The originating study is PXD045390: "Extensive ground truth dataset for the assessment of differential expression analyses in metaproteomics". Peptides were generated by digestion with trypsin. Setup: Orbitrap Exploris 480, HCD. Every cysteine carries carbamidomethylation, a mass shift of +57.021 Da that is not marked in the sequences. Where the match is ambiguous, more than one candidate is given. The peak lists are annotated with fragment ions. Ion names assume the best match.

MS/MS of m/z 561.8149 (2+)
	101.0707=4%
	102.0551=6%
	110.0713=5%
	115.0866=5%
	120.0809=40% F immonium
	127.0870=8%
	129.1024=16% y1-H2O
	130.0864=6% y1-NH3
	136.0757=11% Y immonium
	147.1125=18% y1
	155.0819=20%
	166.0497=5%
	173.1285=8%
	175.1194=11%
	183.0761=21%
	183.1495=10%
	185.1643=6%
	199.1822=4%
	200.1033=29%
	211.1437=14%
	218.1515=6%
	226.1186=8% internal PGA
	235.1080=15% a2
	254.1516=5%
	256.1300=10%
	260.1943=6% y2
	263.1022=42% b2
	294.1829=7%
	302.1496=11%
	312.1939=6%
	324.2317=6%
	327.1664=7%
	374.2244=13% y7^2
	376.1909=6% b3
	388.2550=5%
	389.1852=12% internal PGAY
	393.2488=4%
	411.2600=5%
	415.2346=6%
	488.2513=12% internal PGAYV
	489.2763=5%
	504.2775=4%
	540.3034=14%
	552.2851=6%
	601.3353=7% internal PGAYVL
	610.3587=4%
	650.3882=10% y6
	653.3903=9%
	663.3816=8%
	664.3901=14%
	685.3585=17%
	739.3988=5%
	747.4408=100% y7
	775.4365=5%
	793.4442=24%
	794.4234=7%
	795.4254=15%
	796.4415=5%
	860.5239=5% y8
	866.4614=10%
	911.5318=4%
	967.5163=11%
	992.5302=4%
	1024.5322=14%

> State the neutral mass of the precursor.
Take the m/z, subtract 1.00728, multiply what remains by 2, and you get 1121.615 Da.

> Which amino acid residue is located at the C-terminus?
K (lysine).

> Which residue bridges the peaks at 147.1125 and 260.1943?
Between the peaks lies a gap of 113.0818, matching leucine or isoleucine (L/I), for which the residue mass is 113.0841.

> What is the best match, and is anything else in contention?
FDIPGAYVLK (confidence 0.99)

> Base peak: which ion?
m/z 747.4408 is assigned as y7, that is, the last 7 residues (PGAYVLK), charge 1+.